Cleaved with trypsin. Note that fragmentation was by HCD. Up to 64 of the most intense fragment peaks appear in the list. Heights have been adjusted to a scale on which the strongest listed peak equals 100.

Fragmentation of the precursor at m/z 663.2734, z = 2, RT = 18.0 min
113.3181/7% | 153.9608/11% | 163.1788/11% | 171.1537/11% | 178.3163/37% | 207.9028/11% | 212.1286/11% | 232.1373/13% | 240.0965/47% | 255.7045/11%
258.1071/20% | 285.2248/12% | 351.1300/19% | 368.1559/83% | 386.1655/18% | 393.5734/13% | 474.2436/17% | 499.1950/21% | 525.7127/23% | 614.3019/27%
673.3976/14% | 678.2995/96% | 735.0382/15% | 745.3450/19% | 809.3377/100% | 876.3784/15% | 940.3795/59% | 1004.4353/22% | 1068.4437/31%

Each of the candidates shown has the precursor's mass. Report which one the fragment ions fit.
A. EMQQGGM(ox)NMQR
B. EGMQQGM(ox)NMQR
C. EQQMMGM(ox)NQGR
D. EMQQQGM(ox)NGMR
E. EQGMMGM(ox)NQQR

Answer: C (EQQMMGM(ox)NQGR).

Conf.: 99%
Annotated peaks: y2 at 232.1373; b2-H2O at 240.0965; b2 at 258.1071; b3-H2O at 368.1559; b3 at 386.1655; y4 at 474.2436; b4-H2O at 499.1950; y6-CH4SO at 614.3019; y6 at 678.2995; y7-CH4SO at 745.3450; y7 at 809.3377; y8-CH4SO at 876.3784; y8 at 940.3795; y9-CH4SO at 1004.4353; y9 at 1068.4437